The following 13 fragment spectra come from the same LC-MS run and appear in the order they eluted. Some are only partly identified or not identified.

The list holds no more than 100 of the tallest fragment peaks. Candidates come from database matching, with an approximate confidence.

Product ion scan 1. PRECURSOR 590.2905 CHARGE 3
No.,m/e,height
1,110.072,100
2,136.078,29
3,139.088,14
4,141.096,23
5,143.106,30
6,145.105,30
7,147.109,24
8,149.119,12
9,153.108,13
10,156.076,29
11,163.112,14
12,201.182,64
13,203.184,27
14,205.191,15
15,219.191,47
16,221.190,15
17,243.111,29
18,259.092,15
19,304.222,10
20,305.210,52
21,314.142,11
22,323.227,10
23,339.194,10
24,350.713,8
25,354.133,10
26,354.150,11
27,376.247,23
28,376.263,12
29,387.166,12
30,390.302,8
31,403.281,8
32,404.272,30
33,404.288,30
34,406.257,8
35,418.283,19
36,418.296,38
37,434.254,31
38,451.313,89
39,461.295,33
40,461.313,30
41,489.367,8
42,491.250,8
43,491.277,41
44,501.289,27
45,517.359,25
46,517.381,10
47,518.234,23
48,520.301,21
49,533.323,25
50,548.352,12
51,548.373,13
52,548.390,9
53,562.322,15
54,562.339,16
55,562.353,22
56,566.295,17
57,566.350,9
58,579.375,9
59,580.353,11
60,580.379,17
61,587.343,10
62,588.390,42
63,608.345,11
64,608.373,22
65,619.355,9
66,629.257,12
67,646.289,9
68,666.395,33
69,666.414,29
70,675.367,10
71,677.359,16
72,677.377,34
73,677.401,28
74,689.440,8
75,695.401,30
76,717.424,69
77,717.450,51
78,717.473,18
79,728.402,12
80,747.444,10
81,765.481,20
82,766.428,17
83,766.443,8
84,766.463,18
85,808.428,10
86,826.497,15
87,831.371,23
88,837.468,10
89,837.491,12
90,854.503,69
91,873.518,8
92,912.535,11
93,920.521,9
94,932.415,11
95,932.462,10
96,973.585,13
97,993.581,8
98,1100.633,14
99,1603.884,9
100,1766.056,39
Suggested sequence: unidentified

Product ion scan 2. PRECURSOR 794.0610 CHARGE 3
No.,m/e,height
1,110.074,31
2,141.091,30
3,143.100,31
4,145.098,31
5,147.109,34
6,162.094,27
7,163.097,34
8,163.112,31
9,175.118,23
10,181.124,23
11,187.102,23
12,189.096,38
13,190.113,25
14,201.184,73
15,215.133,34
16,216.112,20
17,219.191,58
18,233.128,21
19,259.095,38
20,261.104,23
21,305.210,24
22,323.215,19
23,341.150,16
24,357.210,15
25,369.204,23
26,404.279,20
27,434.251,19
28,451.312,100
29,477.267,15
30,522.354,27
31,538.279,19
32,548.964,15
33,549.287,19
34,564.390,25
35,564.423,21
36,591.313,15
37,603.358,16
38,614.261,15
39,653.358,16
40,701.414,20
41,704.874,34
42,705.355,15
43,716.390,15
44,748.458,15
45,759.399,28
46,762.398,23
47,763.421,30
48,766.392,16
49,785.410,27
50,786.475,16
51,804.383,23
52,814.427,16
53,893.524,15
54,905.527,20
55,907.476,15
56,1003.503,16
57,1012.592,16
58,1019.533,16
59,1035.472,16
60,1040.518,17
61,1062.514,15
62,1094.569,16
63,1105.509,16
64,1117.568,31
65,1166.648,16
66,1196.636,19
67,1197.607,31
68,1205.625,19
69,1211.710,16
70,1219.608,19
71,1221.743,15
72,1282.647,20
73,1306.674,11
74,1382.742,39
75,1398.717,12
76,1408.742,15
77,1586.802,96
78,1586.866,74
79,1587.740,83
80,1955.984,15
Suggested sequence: not identified

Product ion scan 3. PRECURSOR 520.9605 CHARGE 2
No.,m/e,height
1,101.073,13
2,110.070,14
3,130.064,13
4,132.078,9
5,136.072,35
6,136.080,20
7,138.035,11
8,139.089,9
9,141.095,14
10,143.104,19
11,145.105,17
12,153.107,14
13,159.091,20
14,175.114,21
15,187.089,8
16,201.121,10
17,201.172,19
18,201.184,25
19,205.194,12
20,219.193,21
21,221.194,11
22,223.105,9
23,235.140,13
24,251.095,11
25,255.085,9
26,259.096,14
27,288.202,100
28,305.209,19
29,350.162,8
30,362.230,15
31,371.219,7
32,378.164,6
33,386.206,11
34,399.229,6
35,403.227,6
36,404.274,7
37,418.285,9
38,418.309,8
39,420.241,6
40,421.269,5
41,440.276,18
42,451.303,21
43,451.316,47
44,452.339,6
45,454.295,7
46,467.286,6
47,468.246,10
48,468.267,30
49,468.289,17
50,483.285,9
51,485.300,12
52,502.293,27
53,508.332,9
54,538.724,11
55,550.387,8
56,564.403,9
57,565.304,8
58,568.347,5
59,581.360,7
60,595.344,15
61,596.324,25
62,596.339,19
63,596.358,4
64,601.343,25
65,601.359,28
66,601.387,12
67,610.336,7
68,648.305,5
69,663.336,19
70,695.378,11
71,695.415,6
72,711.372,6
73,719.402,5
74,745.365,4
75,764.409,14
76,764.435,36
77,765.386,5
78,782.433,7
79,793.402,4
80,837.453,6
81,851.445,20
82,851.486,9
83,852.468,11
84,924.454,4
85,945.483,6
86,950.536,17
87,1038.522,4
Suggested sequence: unidentified

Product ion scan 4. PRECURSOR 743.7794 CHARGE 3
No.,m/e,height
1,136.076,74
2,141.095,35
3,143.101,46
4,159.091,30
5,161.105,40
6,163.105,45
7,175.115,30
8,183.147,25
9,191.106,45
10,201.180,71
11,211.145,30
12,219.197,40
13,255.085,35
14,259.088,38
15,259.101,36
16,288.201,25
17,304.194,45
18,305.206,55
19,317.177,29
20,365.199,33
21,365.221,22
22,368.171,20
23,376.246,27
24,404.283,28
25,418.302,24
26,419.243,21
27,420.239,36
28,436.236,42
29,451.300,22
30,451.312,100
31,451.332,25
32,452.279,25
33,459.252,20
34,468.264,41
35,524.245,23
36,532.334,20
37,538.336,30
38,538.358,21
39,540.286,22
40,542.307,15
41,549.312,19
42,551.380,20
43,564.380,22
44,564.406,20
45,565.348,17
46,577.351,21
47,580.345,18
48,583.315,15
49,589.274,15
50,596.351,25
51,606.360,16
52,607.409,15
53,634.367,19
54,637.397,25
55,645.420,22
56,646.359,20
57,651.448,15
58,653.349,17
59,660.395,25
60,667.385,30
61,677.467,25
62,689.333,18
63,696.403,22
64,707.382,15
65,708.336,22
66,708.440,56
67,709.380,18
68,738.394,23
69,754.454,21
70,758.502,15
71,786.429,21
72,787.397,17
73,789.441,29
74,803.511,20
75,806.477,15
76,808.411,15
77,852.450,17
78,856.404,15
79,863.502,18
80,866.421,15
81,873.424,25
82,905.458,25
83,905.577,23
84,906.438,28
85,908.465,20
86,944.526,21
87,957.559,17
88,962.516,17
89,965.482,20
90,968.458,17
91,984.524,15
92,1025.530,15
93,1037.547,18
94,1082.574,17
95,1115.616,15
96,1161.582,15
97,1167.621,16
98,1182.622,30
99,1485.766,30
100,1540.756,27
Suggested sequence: no peptide assigned

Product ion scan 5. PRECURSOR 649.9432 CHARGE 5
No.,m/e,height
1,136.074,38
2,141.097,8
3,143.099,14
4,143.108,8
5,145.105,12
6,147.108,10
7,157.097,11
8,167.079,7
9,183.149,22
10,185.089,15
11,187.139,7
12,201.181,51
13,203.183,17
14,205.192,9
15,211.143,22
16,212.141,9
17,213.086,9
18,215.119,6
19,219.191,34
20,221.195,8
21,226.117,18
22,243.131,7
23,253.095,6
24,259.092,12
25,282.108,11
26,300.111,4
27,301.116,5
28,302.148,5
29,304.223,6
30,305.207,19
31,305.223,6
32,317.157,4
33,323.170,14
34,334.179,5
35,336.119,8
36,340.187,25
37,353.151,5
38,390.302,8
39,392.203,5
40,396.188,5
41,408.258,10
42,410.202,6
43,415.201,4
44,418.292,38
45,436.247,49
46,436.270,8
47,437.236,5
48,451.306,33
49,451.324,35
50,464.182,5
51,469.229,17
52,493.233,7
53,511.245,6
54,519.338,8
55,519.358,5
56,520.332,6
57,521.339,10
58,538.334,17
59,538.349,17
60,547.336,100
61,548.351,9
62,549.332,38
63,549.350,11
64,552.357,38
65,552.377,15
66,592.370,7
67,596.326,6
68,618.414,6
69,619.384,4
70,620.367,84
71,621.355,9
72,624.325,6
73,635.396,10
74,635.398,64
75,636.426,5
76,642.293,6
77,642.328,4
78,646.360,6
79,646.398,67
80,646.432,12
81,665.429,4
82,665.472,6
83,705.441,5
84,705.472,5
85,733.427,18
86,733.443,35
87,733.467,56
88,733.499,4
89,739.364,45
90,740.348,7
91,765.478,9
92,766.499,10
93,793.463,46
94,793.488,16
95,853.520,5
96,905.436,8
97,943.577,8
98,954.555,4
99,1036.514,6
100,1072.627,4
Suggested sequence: none found

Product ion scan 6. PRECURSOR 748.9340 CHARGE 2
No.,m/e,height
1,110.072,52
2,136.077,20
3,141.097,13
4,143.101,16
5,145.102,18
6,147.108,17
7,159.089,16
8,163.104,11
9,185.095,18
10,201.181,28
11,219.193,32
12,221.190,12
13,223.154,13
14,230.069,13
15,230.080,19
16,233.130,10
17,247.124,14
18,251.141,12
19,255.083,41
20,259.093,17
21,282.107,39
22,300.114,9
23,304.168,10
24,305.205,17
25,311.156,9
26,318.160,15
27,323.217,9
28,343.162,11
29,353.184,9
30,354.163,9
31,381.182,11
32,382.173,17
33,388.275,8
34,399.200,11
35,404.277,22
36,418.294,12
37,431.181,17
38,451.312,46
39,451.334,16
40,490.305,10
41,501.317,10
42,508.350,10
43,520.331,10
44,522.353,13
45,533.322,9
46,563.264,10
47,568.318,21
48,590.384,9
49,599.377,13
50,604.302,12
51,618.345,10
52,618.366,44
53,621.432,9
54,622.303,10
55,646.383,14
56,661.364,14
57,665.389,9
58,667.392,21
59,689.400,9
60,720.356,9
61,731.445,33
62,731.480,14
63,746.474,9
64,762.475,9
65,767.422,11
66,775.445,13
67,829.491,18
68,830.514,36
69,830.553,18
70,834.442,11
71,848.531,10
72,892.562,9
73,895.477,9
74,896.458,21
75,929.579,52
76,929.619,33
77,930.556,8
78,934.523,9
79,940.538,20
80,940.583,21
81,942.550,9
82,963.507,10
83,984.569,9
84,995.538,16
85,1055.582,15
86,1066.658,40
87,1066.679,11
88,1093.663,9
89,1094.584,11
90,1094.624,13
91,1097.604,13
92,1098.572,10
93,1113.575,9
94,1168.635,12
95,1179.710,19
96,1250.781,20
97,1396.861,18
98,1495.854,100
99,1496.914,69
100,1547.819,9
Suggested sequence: not identified

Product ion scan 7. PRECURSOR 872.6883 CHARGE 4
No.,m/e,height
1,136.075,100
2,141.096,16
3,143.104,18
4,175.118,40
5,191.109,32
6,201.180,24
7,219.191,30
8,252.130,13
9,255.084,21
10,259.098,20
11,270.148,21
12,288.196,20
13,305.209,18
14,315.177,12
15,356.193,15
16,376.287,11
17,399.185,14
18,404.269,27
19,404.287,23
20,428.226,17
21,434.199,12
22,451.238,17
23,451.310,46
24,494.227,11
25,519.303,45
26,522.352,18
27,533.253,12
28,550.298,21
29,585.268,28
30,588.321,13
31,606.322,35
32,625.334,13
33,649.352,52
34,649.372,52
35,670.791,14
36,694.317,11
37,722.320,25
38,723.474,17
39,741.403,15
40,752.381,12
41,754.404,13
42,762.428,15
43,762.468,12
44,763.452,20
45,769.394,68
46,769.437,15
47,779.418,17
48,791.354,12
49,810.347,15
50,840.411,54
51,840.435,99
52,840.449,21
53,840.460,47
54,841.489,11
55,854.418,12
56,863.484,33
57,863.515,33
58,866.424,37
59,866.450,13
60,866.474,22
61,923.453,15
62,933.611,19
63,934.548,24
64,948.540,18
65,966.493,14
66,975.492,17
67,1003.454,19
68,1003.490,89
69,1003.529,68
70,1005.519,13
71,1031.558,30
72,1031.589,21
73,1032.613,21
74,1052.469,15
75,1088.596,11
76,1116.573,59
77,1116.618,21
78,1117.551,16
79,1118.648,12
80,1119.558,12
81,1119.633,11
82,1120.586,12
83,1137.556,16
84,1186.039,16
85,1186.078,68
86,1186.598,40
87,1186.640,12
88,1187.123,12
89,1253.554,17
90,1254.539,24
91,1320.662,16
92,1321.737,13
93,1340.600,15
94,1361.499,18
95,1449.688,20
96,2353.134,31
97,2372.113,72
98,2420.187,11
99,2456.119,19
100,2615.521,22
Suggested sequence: unidentified

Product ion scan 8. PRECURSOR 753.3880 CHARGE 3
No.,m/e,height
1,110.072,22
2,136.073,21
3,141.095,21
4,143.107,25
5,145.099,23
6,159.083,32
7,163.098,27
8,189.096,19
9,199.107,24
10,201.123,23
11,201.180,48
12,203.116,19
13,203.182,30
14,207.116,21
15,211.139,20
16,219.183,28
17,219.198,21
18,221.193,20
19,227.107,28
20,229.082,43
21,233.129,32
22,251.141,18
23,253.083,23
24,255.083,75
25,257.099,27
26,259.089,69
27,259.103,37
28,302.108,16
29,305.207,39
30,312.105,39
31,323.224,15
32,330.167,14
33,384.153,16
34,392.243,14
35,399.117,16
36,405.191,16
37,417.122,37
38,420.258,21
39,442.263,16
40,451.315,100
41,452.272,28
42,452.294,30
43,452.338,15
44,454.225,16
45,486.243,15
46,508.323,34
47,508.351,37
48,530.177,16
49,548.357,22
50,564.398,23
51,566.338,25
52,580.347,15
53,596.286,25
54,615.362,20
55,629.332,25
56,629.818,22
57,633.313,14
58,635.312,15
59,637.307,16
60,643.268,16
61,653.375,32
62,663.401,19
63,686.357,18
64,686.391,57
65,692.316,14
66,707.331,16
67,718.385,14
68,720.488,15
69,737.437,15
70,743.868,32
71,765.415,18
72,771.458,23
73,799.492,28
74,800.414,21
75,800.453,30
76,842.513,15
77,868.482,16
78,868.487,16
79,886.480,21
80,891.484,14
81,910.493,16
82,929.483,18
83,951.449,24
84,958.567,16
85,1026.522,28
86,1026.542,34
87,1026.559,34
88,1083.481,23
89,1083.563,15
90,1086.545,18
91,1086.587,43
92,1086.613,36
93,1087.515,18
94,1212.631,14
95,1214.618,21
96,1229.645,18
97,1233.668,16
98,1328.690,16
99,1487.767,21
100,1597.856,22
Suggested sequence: (+304.21)-NYFASLVDFMISDK(+304.21)
ID confidence: 25%
Alternative assignments: something unlisted - 75%
Interpreted peaks:
* 451.315 = y1 +K(+304.21)
* 566.338 = y2 +D
* 653.375 = y3 +S
* 686.391 = y9^2+
* 765.415 = y11^2+ +AS
* 800.414 = b4
* 1214.618 = b8
* 1026.559 = y6-H2O
* 136.073 = imm. Y

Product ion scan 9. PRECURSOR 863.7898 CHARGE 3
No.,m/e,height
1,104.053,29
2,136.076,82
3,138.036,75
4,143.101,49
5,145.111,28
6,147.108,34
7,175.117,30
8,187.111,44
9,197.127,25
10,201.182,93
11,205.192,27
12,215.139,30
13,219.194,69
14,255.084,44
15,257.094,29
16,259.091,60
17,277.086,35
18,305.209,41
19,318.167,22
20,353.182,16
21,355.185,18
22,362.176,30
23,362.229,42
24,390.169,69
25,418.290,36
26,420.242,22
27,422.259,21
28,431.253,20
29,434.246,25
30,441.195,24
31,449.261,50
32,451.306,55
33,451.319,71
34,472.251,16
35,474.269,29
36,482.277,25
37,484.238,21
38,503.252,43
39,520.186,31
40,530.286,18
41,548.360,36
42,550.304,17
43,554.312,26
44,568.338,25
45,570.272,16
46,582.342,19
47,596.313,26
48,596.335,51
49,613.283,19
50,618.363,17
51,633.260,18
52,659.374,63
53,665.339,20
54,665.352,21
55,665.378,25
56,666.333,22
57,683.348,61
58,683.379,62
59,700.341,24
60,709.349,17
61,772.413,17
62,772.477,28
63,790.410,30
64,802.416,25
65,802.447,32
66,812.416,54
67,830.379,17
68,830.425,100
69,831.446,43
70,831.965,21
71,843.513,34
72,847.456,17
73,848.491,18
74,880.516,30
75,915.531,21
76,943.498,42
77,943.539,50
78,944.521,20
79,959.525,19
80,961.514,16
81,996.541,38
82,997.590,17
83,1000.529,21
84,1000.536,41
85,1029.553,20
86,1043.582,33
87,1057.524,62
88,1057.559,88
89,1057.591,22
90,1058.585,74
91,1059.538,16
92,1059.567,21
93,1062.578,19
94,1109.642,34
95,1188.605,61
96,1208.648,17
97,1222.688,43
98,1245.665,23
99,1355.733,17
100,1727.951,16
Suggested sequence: not identified

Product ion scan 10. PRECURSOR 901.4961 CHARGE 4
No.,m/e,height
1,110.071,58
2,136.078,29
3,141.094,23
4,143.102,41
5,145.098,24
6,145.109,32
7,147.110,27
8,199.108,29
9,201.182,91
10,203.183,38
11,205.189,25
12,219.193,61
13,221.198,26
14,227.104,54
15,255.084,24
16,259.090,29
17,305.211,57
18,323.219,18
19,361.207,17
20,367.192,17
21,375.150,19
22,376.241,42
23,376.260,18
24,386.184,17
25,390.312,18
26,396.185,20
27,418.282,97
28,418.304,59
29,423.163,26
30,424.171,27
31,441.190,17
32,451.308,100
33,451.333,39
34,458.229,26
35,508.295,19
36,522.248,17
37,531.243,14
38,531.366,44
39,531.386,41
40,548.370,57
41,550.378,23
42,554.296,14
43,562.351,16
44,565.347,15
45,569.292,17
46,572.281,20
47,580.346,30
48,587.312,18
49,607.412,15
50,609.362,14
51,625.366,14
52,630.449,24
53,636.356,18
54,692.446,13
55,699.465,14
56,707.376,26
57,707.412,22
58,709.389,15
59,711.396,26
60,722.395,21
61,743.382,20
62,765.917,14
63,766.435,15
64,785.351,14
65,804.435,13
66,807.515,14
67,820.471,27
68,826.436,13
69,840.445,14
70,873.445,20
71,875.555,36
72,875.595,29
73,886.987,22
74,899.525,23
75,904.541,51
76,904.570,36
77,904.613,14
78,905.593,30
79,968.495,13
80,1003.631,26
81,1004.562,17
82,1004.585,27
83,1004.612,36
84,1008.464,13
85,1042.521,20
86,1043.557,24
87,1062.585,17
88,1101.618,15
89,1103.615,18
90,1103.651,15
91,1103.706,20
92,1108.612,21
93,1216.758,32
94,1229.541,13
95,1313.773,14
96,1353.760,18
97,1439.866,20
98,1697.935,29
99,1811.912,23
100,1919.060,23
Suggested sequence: unknown

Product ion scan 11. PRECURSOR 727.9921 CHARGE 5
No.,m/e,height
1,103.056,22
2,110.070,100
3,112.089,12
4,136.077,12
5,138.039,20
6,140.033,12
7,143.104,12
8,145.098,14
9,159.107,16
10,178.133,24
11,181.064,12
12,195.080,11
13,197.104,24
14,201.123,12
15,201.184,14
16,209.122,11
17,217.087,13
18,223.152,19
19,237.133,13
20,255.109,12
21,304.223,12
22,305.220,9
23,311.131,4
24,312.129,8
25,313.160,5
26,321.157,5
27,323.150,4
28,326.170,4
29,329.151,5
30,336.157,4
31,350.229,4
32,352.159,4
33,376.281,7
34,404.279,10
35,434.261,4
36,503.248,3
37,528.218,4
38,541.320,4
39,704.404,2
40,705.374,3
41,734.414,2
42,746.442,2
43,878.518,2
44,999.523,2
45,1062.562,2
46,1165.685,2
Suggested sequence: unassigned

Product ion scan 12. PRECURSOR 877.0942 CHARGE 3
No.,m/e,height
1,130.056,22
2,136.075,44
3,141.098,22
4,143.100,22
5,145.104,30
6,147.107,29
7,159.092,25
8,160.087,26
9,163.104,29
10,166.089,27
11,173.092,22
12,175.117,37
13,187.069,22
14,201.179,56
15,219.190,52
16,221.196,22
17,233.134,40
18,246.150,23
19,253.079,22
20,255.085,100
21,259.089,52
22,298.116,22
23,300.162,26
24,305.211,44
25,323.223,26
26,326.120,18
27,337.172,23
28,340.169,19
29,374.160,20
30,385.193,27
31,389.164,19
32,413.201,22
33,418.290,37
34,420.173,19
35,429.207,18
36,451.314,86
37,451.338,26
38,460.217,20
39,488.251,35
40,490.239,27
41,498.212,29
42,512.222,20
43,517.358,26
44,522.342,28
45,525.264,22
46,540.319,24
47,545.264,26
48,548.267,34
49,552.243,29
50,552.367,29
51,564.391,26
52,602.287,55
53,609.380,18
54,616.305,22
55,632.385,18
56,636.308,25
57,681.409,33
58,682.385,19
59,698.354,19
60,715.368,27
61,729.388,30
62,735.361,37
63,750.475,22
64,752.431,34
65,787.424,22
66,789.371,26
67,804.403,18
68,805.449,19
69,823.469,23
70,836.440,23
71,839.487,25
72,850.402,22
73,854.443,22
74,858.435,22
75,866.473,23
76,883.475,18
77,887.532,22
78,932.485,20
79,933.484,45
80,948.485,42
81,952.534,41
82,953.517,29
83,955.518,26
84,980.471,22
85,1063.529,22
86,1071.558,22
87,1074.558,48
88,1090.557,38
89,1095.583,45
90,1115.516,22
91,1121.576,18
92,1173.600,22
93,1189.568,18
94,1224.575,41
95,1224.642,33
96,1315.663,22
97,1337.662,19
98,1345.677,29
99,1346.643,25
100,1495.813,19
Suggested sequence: none found

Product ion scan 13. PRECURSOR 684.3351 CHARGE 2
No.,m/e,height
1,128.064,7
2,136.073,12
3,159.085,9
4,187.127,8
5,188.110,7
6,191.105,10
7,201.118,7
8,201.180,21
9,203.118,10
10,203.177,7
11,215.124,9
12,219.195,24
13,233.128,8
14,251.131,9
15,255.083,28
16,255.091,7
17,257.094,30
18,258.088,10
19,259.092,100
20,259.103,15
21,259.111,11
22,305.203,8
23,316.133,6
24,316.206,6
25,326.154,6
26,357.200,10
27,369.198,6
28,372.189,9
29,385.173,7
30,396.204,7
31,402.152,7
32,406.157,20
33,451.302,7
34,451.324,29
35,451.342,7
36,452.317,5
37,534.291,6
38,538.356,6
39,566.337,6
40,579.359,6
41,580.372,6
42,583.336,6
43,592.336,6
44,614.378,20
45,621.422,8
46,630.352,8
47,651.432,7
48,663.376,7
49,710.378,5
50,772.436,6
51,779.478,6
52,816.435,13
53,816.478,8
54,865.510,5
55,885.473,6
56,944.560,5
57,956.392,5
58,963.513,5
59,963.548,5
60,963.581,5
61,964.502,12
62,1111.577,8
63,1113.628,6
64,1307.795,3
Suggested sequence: (+42.01)-SEDEREEK(+304.21)
ID confidence: 40%
Alternative assignments: something unlisted - 60%
Interpreted peaks:
* 451.324 = y1 +K(+304.21)
* 580.372 = y2 +E
* 865.510 = y4 +RE
* 259.092 = b2 +(+42.01)-SE

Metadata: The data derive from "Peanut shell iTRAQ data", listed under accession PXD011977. Biological source: Arachis hypogaea. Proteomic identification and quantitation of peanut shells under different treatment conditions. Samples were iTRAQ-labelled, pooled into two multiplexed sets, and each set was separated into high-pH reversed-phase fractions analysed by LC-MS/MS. Conditions of this sample: run type: fraction series; material: shell; extract: high-pH reversed-phase peptide fraction; itraq channels: mixed treatment conditions. Peptides were produced with trypsin as the protease. The spectra were recorded on TripleTOF 5600.